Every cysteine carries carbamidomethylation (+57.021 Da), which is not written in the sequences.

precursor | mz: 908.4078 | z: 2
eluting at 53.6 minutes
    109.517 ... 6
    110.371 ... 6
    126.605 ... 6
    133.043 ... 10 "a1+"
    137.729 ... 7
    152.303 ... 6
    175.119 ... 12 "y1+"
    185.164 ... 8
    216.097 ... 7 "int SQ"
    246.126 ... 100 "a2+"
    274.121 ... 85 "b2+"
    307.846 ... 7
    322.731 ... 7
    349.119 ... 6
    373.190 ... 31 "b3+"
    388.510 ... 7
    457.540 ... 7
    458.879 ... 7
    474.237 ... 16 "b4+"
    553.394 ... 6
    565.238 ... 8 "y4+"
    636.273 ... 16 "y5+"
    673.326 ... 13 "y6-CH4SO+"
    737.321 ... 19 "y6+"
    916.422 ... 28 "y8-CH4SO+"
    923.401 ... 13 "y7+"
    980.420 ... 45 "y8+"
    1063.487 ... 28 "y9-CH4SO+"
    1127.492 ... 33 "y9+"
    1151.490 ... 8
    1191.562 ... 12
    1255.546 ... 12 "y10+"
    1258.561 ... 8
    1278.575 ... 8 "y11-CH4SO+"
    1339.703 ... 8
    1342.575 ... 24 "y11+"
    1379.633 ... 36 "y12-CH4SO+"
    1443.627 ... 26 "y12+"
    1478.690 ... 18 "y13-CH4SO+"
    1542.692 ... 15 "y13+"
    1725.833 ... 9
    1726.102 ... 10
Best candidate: CIVTSQFGWTANM[Oxidation]ER (firm)
Modified residues: oxidation on M13
Chemical formula: C77H118N22O25S2
Intensity explained: 81%
Source protein: Heat shock protein HSP 90-alpha-like (LOC116301725, A0A6P8IJR4)
Neutral mass: 1814.801 Da
Cleavage: one end was not made by the enzyme
Order taken from the database: C1-I2, N12-E14

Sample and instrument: The sample analysed here came from Actinia fragacea. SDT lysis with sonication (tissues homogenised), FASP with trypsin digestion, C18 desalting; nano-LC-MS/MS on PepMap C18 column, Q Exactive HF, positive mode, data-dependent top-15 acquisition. The sample: material: nematocysts; extract: SDT buffer protein extract, trypsin digest. Digestion was done with trypsin. Instrument of acquisition: Q Exactive HF.